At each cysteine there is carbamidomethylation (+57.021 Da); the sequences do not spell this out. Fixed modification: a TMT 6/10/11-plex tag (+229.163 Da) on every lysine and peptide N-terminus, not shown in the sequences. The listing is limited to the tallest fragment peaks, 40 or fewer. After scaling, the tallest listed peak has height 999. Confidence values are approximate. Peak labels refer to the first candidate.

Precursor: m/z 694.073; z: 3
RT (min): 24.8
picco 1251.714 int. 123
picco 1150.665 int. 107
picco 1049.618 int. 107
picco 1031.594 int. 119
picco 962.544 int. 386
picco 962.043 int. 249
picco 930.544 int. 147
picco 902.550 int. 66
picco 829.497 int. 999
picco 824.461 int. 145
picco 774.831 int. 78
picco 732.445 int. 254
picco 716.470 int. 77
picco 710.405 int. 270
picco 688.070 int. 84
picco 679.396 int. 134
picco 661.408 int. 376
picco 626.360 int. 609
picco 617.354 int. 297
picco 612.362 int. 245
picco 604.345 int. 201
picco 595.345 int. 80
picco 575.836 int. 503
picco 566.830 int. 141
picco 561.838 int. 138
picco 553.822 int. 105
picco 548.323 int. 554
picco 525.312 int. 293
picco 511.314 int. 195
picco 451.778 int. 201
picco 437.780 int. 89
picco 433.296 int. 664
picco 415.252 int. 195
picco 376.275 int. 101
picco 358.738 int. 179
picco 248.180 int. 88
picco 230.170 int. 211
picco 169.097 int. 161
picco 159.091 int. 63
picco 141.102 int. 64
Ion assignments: 141.102: int. PA-CO, 159.091: imm(W), 169.097: int. PA, 230.170: tag ion, 358.738: b2++, 376.275: y1, 415.252: y6++, 433.296: y2, 451.778: b3++, 525.312: b4++, 548.323: y3, 566.830: b5-H2O++, 575.836: b5++, 617.354: b6-H2O++, 626.360: b6++, 661.408: y4, 688.070: parent-H2O+++, 710.405: b8++, 716.470: b2, 732.445: y5, 824.461: b10++, 829.497: y6, 902.550: b3, 930.544: y7, 1031.594: y8, 1049.618: b4, 1150.665: b5, 1251.714: b6
Top hit: KEWFTTPAIDGK
P(correct): 0.99
Modified residues: only the fixed ones | Theoretical neutral mass: 2079.1973 Da | From protein: Aminopeptidase (CTHT_0020550, G0S3C8) | Taxon: Chaetomium thermophilum | Observed mass: 2079.197 Da | Order taken from the database: K1-E2

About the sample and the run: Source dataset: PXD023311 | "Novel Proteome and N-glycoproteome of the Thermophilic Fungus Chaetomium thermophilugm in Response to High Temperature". The biological material was derived from Thermochaetoides thermophila. The sample: strain: CGMCC 3.17990; material: mycelium; medium: CCM medium; time: 3 days growth; temperature: 30, 50 and 55 °C mixed in one TMT set; fraction: 16. The digest was prepared with trypsin. The peptide ions were fragmented by HCD; the mass spectrometer was Q Exactive Plus.